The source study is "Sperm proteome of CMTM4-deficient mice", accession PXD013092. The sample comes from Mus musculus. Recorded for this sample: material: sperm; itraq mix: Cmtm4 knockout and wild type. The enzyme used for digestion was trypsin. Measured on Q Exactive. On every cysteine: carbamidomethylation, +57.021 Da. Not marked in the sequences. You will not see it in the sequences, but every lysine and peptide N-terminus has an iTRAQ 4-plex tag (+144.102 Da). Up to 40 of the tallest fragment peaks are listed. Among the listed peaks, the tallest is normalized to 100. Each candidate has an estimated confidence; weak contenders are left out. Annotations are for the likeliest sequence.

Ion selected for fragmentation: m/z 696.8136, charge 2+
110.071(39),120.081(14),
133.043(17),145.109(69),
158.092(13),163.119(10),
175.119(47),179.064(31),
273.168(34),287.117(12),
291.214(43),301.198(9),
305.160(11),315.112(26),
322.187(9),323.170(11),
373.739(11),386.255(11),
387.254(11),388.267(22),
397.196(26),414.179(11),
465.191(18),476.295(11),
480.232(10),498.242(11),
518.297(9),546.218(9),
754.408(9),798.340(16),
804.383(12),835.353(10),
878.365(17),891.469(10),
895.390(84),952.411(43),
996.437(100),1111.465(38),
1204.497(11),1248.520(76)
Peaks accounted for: 110.071: imm. H, 120.081: imm. F, 133.043: imm. C(cam), 145.109: tag ion, 158.092: y1-NH3, 175.119: y1, 305.160: y2-NH3, 315.112: int PGC, 322.187: y2, 397.196: b2, 414.179: int PGCV, 465.191: y3-NH3, 480.232: b3-H2O, 498.242: b3, 798.340: y6, 878.365: y7-NH3, 895.390: y7, 996.437: y8, 1111.465: y9
Likeliest peptide: HDTPGCVCFR [0.99]
Chemical formula: C55[13C]3H89N18[15N]O17S2 | Precursor error: -5.0 ppm | Observed mass: 1391.613 Da | Stretches of unproven order: G5-C8